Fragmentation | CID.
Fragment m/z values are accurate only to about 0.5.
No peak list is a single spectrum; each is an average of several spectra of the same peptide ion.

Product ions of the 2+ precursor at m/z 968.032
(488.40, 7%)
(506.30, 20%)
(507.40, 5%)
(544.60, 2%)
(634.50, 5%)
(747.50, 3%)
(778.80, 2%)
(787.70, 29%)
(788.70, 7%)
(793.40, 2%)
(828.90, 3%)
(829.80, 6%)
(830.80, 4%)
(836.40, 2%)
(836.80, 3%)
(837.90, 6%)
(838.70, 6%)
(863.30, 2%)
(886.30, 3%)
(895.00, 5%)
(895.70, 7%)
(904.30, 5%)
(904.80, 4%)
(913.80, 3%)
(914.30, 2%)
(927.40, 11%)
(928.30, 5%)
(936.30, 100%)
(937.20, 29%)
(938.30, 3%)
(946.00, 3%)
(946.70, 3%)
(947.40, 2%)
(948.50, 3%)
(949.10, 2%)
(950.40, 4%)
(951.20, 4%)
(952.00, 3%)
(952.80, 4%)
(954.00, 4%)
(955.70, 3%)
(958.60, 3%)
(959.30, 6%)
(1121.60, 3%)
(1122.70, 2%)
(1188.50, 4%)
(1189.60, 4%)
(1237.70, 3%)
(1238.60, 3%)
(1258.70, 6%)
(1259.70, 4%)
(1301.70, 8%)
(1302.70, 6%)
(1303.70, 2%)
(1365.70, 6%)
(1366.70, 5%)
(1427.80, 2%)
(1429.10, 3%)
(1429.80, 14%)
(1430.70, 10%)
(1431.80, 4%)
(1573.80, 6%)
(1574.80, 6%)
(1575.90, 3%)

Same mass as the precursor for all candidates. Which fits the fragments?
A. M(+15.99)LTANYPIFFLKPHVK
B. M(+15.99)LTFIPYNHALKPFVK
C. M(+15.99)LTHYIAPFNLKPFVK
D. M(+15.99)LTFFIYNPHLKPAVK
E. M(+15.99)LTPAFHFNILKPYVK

(E)
b and y ions that find a matching peak: 4 for A, 4 for B, 4 for C, 4 for D and 12 for E.

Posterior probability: 99%
Annotation:
  506.30 y_4
  507.40 y_4 isotope
  634.50 y_5
  747.50 y_6
  787.70 y_13++
  1121.60 y_9
  1122.70 y_9 isotope
  1258.70 y_10
  1259.70 y_10 isotope
  1301.70 b_11
  1302.70 b_11 isotope
  1429.80 b_12
  1430.70 b_12 isotope